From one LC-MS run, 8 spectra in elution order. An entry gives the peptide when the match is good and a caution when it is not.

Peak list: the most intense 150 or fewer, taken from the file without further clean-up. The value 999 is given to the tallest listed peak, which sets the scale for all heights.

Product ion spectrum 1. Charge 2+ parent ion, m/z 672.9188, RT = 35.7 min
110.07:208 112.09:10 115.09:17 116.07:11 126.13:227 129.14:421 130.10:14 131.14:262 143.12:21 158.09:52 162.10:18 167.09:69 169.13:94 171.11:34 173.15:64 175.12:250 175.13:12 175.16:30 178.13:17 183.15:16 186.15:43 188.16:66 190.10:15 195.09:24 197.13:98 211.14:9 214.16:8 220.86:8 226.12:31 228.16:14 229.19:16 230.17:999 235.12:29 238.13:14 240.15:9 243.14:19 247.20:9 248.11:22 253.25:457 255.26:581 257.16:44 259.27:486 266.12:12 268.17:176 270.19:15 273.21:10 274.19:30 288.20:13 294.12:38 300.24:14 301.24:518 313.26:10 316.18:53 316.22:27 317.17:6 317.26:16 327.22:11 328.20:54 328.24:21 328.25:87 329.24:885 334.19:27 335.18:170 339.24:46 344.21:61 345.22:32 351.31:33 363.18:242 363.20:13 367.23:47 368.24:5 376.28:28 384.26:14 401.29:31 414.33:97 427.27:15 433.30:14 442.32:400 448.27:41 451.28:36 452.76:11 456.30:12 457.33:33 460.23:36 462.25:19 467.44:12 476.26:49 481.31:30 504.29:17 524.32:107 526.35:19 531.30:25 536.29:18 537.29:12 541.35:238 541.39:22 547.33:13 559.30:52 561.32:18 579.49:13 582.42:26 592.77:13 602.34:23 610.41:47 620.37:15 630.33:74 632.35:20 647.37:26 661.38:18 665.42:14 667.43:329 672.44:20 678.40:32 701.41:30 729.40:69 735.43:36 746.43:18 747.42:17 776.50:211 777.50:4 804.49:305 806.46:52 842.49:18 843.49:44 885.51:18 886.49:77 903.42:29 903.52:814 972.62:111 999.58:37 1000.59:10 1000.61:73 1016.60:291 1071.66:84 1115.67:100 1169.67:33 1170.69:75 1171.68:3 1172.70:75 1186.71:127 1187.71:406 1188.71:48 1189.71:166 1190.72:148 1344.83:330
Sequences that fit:
  [TMT6plex]-VIPAGHPVAVR, very high, 99%
Ion assignments: 175.12 y1+, 274.19 y2+, 345.22 y3+, 541.35 y5+, 678.40 y6+, 735.43 y7+, 806.46 y8+, 903.52 y9+, 1016.60 y10+, 329.24 b1+, 442.32 b2+, 610.41 b4+, 667.43 b5+, 804.49 b6+, 451.28 b7++, 1000.61 b8+, 158.09 y1-NH3+, 257.16 y2-NH3+, 328.20 y3-NH3+, 427.27 y4-NH3+, 524.32 y5-NH3+, 661.38 y6-NH3+, 886.49 y9-NH3+, 999.58 y10-NH3+, 301.24 a1+, 414.33 a2+, 582.42 a4+, 776.50 a6+, 972.62 a8+, 1344.83 precursor+, 143.12 internal-VA-CO, 167.09 internal-GH-CO, 169.13 internal-PV-CO, 171.11 internal-VA, 183.15 internal-IP-CO, 195.09 internal-GH, 197.13 internal-PV, 211.14 internal-IP, 226.12 internal-PAG, 235.12 internal-HP, 266.12 internal-AGH, 268.17 internal-PVA, 334.19 internal-HPV, 363.18 internal-PAGH, 367.23 internal-PVAV, 460.23 internal-PAGHP, 559.30 internal-PAGHPV, 110.07 immonium H, 112.09 immonium R-NH3, 230.17 cleaved tag, 126.13 reporter ion, 129.14 reporter ion, 131.14 reporter ion, 368.24 internal-PVAV iso1, 777.50 a6+ iso1, 1000.59 y10-NH3+ iso1

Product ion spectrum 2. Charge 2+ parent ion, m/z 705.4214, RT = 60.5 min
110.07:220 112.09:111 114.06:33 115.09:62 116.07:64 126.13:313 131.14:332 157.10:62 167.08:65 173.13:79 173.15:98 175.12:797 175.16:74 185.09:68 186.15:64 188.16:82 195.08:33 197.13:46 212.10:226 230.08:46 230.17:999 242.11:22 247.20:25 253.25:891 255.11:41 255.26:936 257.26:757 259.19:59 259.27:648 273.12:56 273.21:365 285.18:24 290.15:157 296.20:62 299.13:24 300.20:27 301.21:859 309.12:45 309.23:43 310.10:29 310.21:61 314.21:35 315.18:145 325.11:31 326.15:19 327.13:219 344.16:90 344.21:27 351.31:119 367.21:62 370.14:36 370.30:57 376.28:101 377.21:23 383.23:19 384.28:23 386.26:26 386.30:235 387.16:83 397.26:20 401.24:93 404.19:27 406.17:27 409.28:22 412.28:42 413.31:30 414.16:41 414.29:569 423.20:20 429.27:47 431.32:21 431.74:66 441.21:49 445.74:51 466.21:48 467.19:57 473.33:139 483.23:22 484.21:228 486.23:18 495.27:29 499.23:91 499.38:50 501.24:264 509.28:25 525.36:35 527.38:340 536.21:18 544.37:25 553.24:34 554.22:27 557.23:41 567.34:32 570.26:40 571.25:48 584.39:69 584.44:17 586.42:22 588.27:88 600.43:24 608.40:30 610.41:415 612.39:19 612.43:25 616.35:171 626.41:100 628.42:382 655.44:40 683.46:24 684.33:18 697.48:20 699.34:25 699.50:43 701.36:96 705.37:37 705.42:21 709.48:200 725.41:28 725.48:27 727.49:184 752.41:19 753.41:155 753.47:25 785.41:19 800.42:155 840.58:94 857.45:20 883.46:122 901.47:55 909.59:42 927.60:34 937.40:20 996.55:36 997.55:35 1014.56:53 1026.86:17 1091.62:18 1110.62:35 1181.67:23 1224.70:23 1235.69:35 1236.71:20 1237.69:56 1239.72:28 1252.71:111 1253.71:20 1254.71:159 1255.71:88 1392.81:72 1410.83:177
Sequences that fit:
  [TMT6plex]-AILT[Dehydrated]VLSPNDR, low, 55%
  [TMT6plex]-AILTVLS[Dehydrated]PNDR, very low, 35%
The doubt is over which residue is modified.
Ion assignments, assuming the first: 175.12 y1+, 290.15 y2+, 404.19 y3+, 501.24 y4+, 588.27 y5+, 701.36 y6+, 800.42 y7+, 883.46 y8+, 996.55 y9+, 301.21 b1+, 414.29 b2+, 527.38 b3+, 610.41 b4+, 709.48 b5+, 909.59 b7+, 273.12 y2-NH3+, 387.16 y3-NH3+, 483.23 y4-H2O+, 484.21 y4-NH3+, 570.26 y5-H2O+, 571.25 y5-NH3+, 684.33 y6-NH3+, 1091.62 y10-H2O+, 273.21 a1+, 386.30 a2+, 499.38 a3+, 705.42 precursor++, 296.20 internal-LT[Dehydrated]V, 299.13 internal-SPN, 310.21 internal-ILT[Dehydrated], 327.13 internal-PND, 383.23 internal-T[Dehydrated]VLS, 409.28 internal-ILT[Dehydrated]V, 414.16 internal-SPND, 112.09 immonium R-NH3, 230.17 cleaved tag, 126.13 reporter ion, 131.14 reporter ion

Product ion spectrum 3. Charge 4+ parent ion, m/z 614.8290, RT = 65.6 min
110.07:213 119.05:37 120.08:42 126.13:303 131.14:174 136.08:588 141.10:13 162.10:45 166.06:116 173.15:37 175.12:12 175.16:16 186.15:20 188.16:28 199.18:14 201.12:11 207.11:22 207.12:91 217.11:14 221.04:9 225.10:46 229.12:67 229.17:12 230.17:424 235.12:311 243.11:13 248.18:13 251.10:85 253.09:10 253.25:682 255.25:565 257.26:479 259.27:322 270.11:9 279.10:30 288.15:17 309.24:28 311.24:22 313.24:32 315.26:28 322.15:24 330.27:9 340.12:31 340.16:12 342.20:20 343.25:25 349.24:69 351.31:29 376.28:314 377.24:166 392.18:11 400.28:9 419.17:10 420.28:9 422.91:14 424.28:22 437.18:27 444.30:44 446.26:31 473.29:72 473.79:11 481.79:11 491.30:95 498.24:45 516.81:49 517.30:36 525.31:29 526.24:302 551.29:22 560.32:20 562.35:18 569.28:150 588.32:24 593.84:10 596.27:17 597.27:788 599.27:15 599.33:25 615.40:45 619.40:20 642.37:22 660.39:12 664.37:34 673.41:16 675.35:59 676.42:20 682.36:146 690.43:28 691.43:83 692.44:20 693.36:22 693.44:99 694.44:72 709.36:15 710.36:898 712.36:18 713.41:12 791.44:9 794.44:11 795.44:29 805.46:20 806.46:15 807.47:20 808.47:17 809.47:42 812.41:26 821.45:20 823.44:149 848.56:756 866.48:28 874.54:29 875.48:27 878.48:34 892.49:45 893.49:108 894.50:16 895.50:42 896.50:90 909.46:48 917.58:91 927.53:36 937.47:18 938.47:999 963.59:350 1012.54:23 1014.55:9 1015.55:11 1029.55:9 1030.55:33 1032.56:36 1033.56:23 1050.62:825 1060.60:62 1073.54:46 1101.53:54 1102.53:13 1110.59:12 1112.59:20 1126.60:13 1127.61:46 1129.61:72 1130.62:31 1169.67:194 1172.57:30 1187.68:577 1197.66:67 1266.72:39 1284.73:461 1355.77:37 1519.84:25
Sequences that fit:
  [+229.1629]-FC[+45.9877]ALIDYAPHSN[+0.9840]K[+229.1629]DK[+229.1629], high, 90%
Ion assignments: 376.28 y1+, 491.30 y2+, 848.56 y3+, 963.59 y4+, 1050.62 y5+, 1187.68 y6+, 1284.73 y7+, 1355.77 y8+, 377.24 b1+, 526.24 b2+, 597.27 b3+, 710.36 b4+, 823.44 b5+, 938.47 b6+, 1101.53 b7+, 1172.57 b8+, 473.29 y2-H2O+, 473.79 y4-NH3++, 516.81 y5-H2O++, 517.30 y5-NH3++, 1169.67 y6-H2O+, 1266.72 y7-H2O+, 349.24 a1+, 498.24 a2+, 569.28 a3+, 682.36 a4+, 795.44 a5+, 1073.54 a7+, 201.12 internal-ID-CO, 207.12 internal-PH-CO, 221.04 internal-C[+45.9877]A, 225.10 internal-HS, 229.12 internal-ID, 235.12 internal-PH, 251.10 internal-DY-CO, 279.10 internal-DY, 322.15 internal-PHS, 340.12 internal-HSN[+0.9840], 342.20 internal-LID, 392.18 internal-IDY, 437.18 internal-PHSN[+0.9840], 560.32 internal-SN[+0.9840]K[+229.1629], 588.32 internal-N[+0.9840]K[+229.1629]D, 675.35 internal-SN[+0.9840]K[+229.1629]D, 794.44 internal-PHSN[+0.9840]K[+229.1629], 909.46 internal-PHSN[+0.9840]K[+229.1629]D, 110.07 immonium H, 120.08 immonium F, 136.08 immonium Y, 230.17 cleaved tag, 126.13 reporter ion, 131.14 reporter ion, 1102.53 b7+ iso1

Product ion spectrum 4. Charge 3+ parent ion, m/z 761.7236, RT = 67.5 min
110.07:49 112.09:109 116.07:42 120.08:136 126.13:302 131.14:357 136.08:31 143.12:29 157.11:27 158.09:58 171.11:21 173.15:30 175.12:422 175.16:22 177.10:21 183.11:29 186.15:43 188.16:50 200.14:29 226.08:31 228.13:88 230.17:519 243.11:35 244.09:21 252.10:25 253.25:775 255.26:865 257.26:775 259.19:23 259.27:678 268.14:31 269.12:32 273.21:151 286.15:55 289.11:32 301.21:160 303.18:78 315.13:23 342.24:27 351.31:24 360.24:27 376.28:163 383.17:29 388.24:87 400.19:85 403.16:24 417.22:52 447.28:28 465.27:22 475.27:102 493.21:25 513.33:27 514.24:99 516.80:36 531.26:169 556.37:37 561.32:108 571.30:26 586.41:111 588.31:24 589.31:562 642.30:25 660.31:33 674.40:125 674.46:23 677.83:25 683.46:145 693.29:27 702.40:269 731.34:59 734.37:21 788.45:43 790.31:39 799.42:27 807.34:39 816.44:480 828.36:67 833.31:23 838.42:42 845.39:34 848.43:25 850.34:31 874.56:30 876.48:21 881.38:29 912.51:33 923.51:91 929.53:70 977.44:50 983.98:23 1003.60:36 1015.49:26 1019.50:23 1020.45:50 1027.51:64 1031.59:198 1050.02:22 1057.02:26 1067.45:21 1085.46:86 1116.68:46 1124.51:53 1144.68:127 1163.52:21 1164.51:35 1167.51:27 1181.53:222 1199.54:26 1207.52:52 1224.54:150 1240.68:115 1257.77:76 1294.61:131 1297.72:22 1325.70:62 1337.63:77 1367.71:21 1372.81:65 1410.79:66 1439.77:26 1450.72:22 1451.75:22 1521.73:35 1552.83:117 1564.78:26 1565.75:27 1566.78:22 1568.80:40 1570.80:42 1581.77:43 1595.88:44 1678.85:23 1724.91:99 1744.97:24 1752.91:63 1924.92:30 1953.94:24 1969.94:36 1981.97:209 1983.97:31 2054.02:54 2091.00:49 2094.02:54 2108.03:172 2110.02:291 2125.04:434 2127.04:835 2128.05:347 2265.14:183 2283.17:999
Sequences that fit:
  [TMT6plex]-ASSNLDLFGFGITAENNQR, moderate, 75%
Ion assignments: 175.12 y1+, 303.18 y2+, 417.22 y3+, 531.26 y4+, 660.31 y5+, 731.34 y6+, 1581.77 y14+, 301.21 b1+, 388.24 b2+, 475.27 b3+, 589.31 b4+, 702.40 b5+, 1552.83 b13+, 1752.91 b15+, 157.11 y1-H2O+, 158.09 y1-NH3+, 286.15 y2-NH3+, 400.19 y3-NH3+, 514.24 y4-NH3+, 642.30 y5-H2O+, 571.30 b4-H2O+, 799.42 b6-H2O+, 273.21 a1+, 360.24 a2+, 447.28 a3+, 561.32 a4+, 674.40 a5+, 1724.91 a15+, 2283.17 precursor+, 289.11 internal-SSN, 315.13 internal-AEN, 112.09 immonium R-NH3, 120.08 immonium F, 230.17 cleaved tag, 126.13 reporter ion, 131.14 reporter ion

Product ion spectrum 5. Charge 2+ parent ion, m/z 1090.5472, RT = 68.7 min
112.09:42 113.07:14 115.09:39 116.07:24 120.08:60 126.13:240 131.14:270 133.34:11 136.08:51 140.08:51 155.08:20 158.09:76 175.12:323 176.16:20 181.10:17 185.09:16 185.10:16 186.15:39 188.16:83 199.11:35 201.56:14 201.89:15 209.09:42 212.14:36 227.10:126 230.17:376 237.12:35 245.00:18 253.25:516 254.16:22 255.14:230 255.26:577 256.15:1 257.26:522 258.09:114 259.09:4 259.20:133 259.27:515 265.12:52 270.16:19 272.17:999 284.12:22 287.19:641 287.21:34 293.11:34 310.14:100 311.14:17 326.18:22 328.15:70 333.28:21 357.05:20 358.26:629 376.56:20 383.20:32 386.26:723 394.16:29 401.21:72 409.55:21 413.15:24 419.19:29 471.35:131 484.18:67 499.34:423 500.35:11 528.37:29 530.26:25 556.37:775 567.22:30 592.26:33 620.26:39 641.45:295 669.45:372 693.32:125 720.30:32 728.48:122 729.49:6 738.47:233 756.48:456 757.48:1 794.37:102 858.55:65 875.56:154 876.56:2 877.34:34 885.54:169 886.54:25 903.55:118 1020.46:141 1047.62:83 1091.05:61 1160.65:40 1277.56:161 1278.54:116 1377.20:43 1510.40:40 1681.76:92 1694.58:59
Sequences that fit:
  [+229.1629]-GVLGLSFPGCPETYEEPR, high, 90%
Ion assignments: 175.12 y1+, 272.17 y2+, 401.21 y3+, 530.26 y4+, 693.32 y5+, 794.37 y6+, 1020.46 y8+, 1277.56 y11+, 1681.76 y15+, 287.19 b1+, 386.26 b2+, 499.34 b3+, 556.37 b4+, 669.45 b5+, 756.48 b6+, 903.55 b7+, 158.09 y1-NH3+, 254.16 y2-H2O+, 255.14 y2-NH3+, 383.20 y3-H2O+, 738.47 b6-H2O+, 885.54 b7-H2O+, 259.20 a1+, 358.26 a2+, 471.35 a3+, 528.37 a4+, 641.45 a5+, 728.48 a6+, 875.56 a7+, 155.08 internal-PG, 199.11 internal-PE-CO, 209.09 internal-PE-H2O, 227.10 internal-PE, 237.12 internal-TY-CO, 258.09 internal-PGC, 259.09 internal-EE, 265.12 internal-TY, 293.11 internal-YE, 310.14 internal-PET-H2O, 328.15 internal-PET, 394.16 internal-ETY, 484.18 internal-PGCPE, 620.26 internal-PETYE, 112.09 immonium R-NH3, 120.08 immonium F, 136.08 immonium Y, 230.17 cleaved tag, 126.13 reporter ion, 131.14 reporter ion, 256.15 y2-NH3+ iso1, 311.14 internal-PET-H2O iso1, 500.35 b3+ iso1, 729.49 a6+ iso1, 757.48 b6+ iso1, 876.56 a7+ iso1, 886.54 b7-H2O+ iso1

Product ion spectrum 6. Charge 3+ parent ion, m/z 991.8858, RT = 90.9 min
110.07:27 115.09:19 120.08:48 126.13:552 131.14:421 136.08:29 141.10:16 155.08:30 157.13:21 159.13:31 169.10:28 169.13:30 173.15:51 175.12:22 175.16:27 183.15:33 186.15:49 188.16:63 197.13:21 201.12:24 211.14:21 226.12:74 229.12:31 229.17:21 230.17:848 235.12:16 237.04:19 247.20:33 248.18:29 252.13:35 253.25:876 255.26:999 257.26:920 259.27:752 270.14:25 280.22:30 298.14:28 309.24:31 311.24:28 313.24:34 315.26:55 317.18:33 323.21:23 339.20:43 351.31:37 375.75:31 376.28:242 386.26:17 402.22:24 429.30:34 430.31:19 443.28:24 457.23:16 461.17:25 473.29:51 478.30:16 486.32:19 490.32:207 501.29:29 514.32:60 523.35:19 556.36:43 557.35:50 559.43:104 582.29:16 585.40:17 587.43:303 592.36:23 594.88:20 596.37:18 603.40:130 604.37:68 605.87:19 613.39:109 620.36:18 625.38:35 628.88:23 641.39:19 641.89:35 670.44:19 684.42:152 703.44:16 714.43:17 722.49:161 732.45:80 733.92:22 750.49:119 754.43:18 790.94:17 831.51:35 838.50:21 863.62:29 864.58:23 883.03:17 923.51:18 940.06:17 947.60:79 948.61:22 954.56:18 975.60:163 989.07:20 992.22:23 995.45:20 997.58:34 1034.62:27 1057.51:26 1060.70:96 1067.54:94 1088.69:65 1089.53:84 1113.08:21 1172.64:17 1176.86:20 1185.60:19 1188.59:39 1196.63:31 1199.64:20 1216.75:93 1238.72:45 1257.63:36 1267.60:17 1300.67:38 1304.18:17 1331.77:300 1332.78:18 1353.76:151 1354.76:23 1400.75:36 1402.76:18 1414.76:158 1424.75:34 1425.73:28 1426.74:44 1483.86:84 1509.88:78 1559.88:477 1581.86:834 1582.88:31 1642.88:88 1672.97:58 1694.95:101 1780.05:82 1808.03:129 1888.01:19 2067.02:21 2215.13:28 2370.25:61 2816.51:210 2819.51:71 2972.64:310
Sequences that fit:
  [TMT6plex]-K[TMT6plex]YPQLQDLDILVSC[Methylthio]VEINK[TMT6plex] with a sodium ion in place of a proton (+21.982 Da); the site is not settled, low, 40%
Ion assignments: 376.28 y1+, 490.32 y2+, 603.40 y3+, 732.45 y4+, 831.51 y5+, 1067.54 y7+, 587.43 b1+, 750.49 b2+, 375.75 b2++, 975.60 b4+, 1088.69 b5+, 1216.75 b6+, 1353.76 b7+, 733.92 b8++, 1581.86 b9+, 1694.95 b10+, 1808.03 b11+, 997.58 b13++, 473.29 y2-NH3+, 585.40 y3-H2O+, 714.43 y4-H2O+, 1185.60 y18-NH3++, 1113.08 b15-NH3++, 559.43 a1+, 722.49 a2+, 947.60 a4+, 339.20 internal-PQL, 136.08 immonium Y, 230.17 cleaved tag, 126.13 reporter ion, 131.14 reporter ion, 948.61 a4+ iso1, 1354.76 b7+ iso1

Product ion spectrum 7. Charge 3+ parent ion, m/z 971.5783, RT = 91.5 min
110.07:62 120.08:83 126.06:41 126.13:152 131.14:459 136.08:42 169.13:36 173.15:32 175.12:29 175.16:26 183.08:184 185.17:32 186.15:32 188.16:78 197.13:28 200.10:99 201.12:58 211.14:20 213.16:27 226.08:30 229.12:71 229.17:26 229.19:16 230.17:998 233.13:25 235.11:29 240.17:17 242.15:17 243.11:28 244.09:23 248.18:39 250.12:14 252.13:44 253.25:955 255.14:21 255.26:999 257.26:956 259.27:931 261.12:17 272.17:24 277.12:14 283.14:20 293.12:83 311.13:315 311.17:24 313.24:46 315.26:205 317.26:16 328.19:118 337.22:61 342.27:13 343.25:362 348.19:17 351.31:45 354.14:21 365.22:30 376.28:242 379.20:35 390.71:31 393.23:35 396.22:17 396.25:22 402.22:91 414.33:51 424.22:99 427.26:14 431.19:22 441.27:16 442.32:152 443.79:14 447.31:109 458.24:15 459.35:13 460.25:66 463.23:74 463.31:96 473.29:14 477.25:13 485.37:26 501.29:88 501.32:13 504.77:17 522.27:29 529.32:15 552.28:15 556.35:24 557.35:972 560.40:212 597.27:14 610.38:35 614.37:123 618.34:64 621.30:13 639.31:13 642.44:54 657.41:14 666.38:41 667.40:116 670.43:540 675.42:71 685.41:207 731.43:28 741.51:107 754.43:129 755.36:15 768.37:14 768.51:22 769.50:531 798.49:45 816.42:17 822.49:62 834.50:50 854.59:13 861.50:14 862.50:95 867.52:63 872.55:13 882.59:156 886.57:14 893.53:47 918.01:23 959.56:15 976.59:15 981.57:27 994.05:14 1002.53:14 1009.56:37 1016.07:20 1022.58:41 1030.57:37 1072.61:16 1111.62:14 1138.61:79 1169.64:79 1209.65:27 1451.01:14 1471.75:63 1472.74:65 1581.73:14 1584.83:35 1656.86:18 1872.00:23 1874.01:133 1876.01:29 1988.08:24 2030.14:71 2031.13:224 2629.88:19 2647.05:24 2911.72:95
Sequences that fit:
  [TMT6plex]-LVDLVIPVN[Ammonia-loss]GPGK[TMT6plex]FEAFDLAK[TMT6plex], moderate, 70%
Ion assignments: 376.28 y1+, 447.31 y2+, 560.40 y3+, 675.42 y4+, 822.49 y5+, 893.53 y6+, 1022.58 y7+, 1169.64 y8+, 918.01 y13++, 2031.13 y15+, 1016.07 y15++, 1072.61 y16++, 343.25 b1+, 442.32 b2+, 557.35 b3+, 670.43 b4+, 769.50 b5+, 882.59 b6+, 872.55 b13++, 657.41 y4-H2O+, 315.26 a1+, 414.33 a2+, 642.44 a4+, 741.51 a5+, 854.59 a6+, 328.19 internal-VDL, 427.26 internal-VDLV, 441.27 internal-DLVI, 120.08 immonium F, 230.17 cleaved tag, 126.13 reporter ion, 131.14 reporter ion

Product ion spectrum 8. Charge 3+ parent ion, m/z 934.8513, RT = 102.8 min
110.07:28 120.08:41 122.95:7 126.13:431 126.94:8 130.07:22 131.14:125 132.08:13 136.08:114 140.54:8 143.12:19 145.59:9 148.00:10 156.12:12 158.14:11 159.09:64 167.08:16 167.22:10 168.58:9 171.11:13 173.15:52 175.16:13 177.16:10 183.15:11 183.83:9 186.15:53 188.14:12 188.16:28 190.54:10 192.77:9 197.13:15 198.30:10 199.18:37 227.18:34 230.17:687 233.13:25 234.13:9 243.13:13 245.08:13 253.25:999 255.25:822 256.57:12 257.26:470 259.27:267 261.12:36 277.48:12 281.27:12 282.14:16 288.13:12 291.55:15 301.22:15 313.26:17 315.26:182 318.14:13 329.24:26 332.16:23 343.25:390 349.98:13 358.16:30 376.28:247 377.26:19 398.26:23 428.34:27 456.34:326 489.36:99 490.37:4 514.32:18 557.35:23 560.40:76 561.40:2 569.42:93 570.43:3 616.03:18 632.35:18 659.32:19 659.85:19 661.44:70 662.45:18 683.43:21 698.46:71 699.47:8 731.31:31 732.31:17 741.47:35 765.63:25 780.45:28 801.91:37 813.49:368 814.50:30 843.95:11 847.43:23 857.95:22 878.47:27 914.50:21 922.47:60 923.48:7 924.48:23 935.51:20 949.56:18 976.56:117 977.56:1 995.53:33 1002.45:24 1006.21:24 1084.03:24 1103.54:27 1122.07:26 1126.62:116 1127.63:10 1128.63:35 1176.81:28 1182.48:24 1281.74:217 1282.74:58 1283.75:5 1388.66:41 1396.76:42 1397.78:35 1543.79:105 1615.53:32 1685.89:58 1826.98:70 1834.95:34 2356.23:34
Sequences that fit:
  [TMT6plex]-LLIEDYPYAVDGLEIWTAIK[TMT6plex] with a sodium ion in place of a proton (+21.982 Da); the site is not settled, high, 90%
Ion assignments: 376.28 y1+, 489.36 y2+, 560.40 y3+, 661.44 y4+, 1281.74 y9+, 1396.76 y10+, 1826.98 y14+, 995.53 y15++, 343.25 b1+, 456.34 b2+, 569.42 b3+, 698.46 b4+, 813.49 b5+, 976.56 b6+, 315.26 a1+, 428.34 a2+, 332.16 internal-PYA, 358.16 internal-IED, 136.08 immonium Y, 159.09 immonium W, 230.17 cleaved tag, 126.13 reporter ion, 131.14 reporter ion, 490.37 y2+ iso1, 561.40 y3+ iso1, 570.43 b3+ iso1, 662.45 y4+ iso1, 699.47 b4+ iso1, 814.50 b5+ iso1, 977.56 b6+ iso1, 1282.74 y9+ iso1, 1283.75 y9+ iso2, 1397.78 y10+ iso1

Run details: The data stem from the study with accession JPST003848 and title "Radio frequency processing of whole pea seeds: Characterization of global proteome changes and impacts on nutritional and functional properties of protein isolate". The sample comes from Lathyrus oleraceus subsp. oleraceus. Sample conditions: material: seed protein isolate. Digestion was done with trypsin. MS used: Q Exactive.